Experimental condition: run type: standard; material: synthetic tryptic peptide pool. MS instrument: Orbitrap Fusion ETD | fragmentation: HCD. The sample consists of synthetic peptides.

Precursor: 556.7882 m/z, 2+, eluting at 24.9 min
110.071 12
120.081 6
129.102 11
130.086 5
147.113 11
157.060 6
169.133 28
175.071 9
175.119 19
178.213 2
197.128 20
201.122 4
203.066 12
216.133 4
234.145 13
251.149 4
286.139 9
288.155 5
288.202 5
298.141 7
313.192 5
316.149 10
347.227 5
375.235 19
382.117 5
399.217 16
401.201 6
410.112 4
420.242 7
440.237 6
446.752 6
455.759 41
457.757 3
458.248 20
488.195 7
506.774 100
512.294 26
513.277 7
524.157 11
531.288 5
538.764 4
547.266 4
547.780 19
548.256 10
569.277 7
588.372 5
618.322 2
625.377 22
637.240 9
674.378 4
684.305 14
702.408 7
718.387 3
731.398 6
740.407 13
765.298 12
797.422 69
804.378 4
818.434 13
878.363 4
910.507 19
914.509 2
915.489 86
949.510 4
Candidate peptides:
* SDLGDIHSIR, 99%
Modified residues: none | Theoretical neutral mass: 1111.5622 Da | Precursor mass error: -0.3 ppm | Matched intensity: 43% | Measured neutral mass: 1111.562 Da | Residues the ladder does not order: none
Peaks accounted for: {"y1": 175.119, "y2": 288.202, "y3": 375.235, "y4": 512.294, "y5": 625.377, "y5 2+": 313.192, "y6": 740.407, "y7": 797.422, "y7 2+": 399.217, "y8": 910.507, "y8 2+": 455.759, "y9 2+": 513.277, "b2": 203.066, "b3": 316.149, "b5": 488.195, "y8-H2O 2+": 446.752, "b3-H2O": 298.141, "a2": 175.071, "a3": 288.155, "parent-H2O 2+": 547.780, "int SI": 201.122, "int IH": 251.149, "int DLG": 286.139, "immonium H": 110.071}
Probable second peptide in the scan: VPPSSLVQER, 2+, precursor 556.31. Ions: b2 197.128, y4 531.288, y6 731.398, y7 818.434, y8 915.489